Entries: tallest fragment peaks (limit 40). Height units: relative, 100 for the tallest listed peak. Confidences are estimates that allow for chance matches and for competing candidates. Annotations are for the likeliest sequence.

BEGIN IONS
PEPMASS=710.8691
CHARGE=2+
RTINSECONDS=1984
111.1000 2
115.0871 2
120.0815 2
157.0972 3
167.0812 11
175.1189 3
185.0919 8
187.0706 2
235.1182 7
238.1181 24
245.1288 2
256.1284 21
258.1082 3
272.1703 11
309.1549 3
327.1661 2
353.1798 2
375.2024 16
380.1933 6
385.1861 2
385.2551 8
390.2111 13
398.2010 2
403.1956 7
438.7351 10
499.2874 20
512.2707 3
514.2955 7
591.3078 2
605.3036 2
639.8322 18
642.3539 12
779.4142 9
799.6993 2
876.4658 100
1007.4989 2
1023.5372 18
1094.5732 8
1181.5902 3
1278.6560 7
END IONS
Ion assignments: y1 175.1189, y2 272.1703, y3 385.2551, y4 514.2955, y5 642.3539, y6 779.4142, y6++ 390.2111, y7 876.4658, y7++ 438.7351, y8 1023.5372, y8++ 512.2707, y9 1094.5732, y10 1181.5902, y10++ 591.3078, y11 1278.6560, y11++ 639.8322, b4 327.1661, b5 398.2010, b4-H2O 309.1549, b5-H2O 380.1933, a2 115.0871, PS-CO internal 157.0972, PS-H2O internal 167.0812, PS internal 185.0919, PH internal 235.1182, APS-H2O internal 238.1181, FP internal 245.1288, APS internal 256.1284, QE internal 258.1082, PSAF internal 403.1956, PHQEL internal 605.3036, imm. F 120.0815
Interpretation: AAPSAFPHQELPR
Probability correct: 99%
Molecular formula: C64H97N19O18; Calculated monoisotopic mass: 1419.7259 Da; Precursor error: -1.6 ppm; Explained intensity: 88%; Cleavages seen: 11 of 12

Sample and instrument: Species: Homo sapiens. The data were collected using HCD fragmentation.